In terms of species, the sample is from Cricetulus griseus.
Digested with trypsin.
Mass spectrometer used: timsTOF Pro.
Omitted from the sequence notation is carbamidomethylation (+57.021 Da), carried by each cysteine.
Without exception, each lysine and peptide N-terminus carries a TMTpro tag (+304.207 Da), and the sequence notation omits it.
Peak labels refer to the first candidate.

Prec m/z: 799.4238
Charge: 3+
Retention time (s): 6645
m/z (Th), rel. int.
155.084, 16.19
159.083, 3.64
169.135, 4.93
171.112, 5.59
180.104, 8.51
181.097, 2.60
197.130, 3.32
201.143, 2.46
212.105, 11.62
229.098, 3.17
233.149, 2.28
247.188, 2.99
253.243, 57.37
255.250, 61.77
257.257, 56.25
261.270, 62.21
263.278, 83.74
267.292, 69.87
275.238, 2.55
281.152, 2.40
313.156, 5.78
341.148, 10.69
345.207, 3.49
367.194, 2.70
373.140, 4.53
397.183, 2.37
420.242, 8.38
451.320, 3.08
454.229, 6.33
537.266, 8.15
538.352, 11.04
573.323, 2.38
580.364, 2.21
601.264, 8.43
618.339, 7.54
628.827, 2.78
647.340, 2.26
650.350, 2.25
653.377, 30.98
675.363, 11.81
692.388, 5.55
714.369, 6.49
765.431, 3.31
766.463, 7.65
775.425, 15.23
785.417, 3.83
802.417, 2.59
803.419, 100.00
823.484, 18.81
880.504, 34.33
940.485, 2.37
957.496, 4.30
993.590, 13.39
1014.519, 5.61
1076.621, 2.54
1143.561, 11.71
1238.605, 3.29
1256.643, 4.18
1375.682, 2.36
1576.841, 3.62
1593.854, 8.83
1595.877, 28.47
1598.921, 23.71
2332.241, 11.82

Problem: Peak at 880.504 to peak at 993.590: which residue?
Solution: The spacing comes out at 113.086. That corresponds to leucine or isoleucine (L/I), residue mass 113.084.

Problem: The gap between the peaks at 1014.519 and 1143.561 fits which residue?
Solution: Spacing 129.042 -> glutamate (E), residue mass 129.043.

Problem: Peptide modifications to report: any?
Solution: Yes. Reportable: oxidation on M11.

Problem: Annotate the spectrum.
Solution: b5 = 803.419; y6 = 880.504; y3 = 653.377; y5 = 823.484; a5 = 775.425; y7 = 993.590; b4 = 675.363; b9 = 1143.561; PGG internal = 212.105; y2 = 538.352; PGGE internal = 341.148; y13 = 1593.854; PGGELM[Oxidation] internal = 601.264; b1 = 420.242; y4 = 766.463; b3 = 618.339; PGGEL internal = 454.229; b8 = 1014.519; b7 = 957.496; b10 = 1256.643; b5-18 = 785.417; y1 = 451.320; y8-64 = 1076.621; y16(2+) = 940.485

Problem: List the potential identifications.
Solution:
1. DPTGQPGGELM[Oxidation]LGGIDSK: 0.99

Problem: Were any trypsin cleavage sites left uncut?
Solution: The peptide contains none.

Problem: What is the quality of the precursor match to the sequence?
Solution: Expected m/z 799.4256; deviation -2.3 ppm.